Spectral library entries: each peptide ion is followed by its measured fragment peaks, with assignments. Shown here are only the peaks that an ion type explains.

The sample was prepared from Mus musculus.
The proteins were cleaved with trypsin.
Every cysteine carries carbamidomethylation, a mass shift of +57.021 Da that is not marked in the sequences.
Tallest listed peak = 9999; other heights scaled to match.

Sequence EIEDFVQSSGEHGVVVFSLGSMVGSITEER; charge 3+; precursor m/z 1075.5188
mz 102.055 abund 776 "a(1)+"
mz 120.081 abund 2331 "Imm-F"
mz 175.119 abund 2077 "y(1)+"
mz 215.139 abund 4384 "a(2)+"
mz 225.123 abund 1362 "b(2)-H2O+"
mz 243.133 abund 1963 "b(2)+"
mz 245.076 abund 1363 "ED internal"
mz 304.161 abund 2203 "y(2)+"
mz 354.166 abund 835 "b(3)-H2O+"
mz 392.145 abund 994 "EDF internal"
mz 433.201 abund 839 "y(3)+"
mz 469.192 abund 2712 "b(4)-H2O+"
mz 487.203 abund 1243 "b(4)+"
mz 534.251 abund 2149 "y(4)+"
mz 616.260 abund 1462 "b(5)-H2O+"
mz 634.270 abund 1261 "b(5)+"
mz 647.336 abund 992 "y(5)+"
mz 715.328 abund 900 "b(6)-H2O+"
mz 733.340 abund 1124 "b(6)+"
mz 734.364 abund 2878 "y(6)+"
mz 791.388 abund 9999 "y(7)+"
mz 890.456 abund 6215 "y(8)+"
mz 1021.497 abund 2376 "y(9)+"
mz 1108.529 abund 2590 "y(10)+"
mz 1165.550 abund 7455 "y(11)+"
mz 1278.635 abund 1465 "y(12)+"
mz 1365.669 abund 1958 "y(13)+"
mz 1512.740 abund 1327 "y(14)+"
mz 1513.736 abund 1443 "y(14)+ 13C"
Confidence: near certain

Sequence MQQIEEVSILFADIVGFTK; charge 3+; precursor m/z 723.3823
mz 104.053 abund 1009 "Imm-M"
mz 120.081 abund 9799 "Imm-F"
mz 129.102 abund 2232 "y(1)-H2O+"
mz 147.113 abund 1614 "y(1)+"
mz 173.128 abund 1100 "SI-CO internal"
mz 201.124 abund 1387 "SI internal"
mz 233.164 abund 2025 "LF-CO internal"
mz 248.160 abund 2514 "y(2)+"
mz 260.107 abund 1944 "b(2)+"
mz 261.160 abund 919 "LF internal"
mz 334.139 abund 2037 "FAD internal"
mz 388.164 abund 2949 "b(3)+"
mz 395.229 abund 1907 "y(3)+"
mz 447.223 abund 1290 "LFAD internal"
mz 452.250 abund 5434 "y(4)+"
mz 501.250 abund 2462 "b(4)+"
mz 551.319 abund 3706 "y(5)+"
mz 630.292 abund 2052 "b(5)+"
mz 664.402 abund 2356 "y(6)+"
mz 759.331 abund 3305 "b(6)+"
mz 779.429 abund 5053 "y(7)+"
mz 850.465 abund 7236 "y(8)+"
mz 858.399 abund 1974 "b(7)+"
mz 927.423 abund 4421 "b(8)-H2O+"
mz 945.430 abund 1833 "b(8)+"
mz 997.534 abund 9999 "y(9)+"
mz 1040.511 abund 1351 "b(9)-H2O+"
mz 1110.617 abund 3357 "y(10)+"
Confidence: near certain

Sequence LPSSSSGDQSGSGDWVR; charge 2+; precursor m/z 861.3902
mz 157.097 abund 2219 "PS-CO internal"
mz 175.119 abund 9999 "y(1)+"
mz 183.149 abund 6812 "a(2)+"
mz 185.092 abund 5418 "PS internal"
mz 211.144 abund 6670 "b(2)+"
mz 254.114 abund 3089 "PSS-H2O internal"
mz 272.124 abund 3311 "PSS internal"
mz 298.176 abund 2912 "b(3)+"
mz 367.197 abund 2037 "b(4)-H2O+"
mz 385.207 abund 1869 "b(4)+"
mz 460.265 abund 8622 "y(3)+"
mz 731.317 abund 2096 "b(8)+"
mz 776.365 abund 5976 "y(7)+"
mz 796.341 abund 2638 "y(16)-NH3++"
mz 804.848 abund 7655 "y(16)++"
mz 852.385 abund 1894 "precursor-H2O++"
mz 852.885 abund 2334 "precursor-NH3++"
mz 863.400 abund 7714 "y(8)+"
mz 974.435 abund 2433 "y(9)-NH3+"
mz 991.461 abund 7886 "y(9)+"
mz 1106.489 abund 2264 "y(10)+"
mz 1163.506 abund 6628 "y(11)+"
mz 1250.531 abund 5884 "y(12)+"
mz 1251.534 abund 6884 "y(12)+ 13C"
mz 1337.574 abund 4385 "y(13)+"
mz 1338.579 abund 5020 "y(13)+ 13C"
mz 1424.608 abund 4130 "y(14)+"
mz 1511.636 abund 6801 "y(15)+"
mz 1512.633 abund 9934 "y(15)+ 13C"
Confidence: near certain